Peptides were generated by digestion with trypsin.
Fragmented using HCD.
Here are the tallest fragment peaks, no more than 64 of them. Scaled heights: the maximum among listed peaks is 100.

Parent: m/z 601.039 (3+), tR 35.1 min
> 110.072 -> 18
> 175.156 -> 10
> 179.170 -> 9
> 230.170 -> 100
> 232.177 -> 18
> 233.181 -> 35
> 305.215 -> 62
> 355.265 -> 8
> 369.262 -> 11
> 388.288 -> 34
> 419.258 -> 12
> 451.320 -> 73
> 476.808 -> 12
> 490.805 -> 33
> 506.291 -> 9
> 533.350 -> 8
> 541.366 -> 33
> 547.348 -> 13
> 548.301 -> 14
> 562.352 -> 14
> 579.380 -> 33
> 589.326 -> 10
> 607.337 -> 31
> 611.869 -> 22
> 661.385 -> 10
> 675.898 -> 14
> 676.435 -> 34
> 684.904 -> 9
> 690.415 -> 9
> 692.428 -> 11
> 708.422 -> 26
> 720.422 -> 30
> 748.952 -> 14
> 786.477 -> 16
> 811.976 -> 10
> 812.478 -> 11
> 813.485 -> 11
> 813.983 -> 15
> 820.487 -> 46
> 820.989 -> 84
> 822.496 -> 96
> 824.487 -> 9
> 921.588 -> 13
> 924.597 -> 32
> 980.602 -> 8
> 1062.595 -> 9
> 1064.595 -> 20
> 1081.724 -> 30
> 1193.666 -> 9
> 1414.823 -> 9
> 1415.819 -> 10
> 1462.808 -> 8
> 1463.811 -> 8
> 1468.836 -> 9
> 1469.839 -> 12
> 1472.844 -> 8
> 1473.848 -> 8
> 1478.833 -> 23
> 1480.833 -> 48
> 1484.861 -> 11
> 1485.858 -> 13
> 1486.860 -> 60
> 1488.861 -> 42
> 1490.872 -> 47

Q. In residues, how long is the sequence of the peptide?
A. 7 amino acid residues.

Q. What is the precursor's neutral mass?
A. The calculation (m/z − 1.00728) × 3 returns 1800.095 Da.

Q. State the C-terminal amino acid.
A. The residue is lysine (K).

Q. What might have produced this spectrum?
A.
#1 [TMTpro]-K[TMTpro]NELEQK[TMTpro] - confident, 99%

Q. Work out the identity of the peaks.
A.
451.320 → y1
579.380 → y2
708.422 → y3
1064.595 → y6
369.262 → b1^2+
980.602 → b3
490.805 → b3^2+
547.348 → b4^2+
611.869 → b5^2+
675.898 → b6^2+
562.352 → y2-NH3
690.415 → y3-H2O
305.215 → cleaved tag

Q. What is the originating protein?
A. 26S proteasome non-ATPase regulatory subunit 14 (PSMD14, O00487, Homo sapiens), residues 209 to 215.

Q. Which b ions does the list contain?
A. b1, b3, b4, b5 and b6.

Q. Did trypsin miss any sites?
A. After K1; 1 in total.

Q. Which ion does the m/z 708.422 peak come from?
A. For m/z 708.422, the assignment is y3: the last 3 residues (EQK), charge 1+.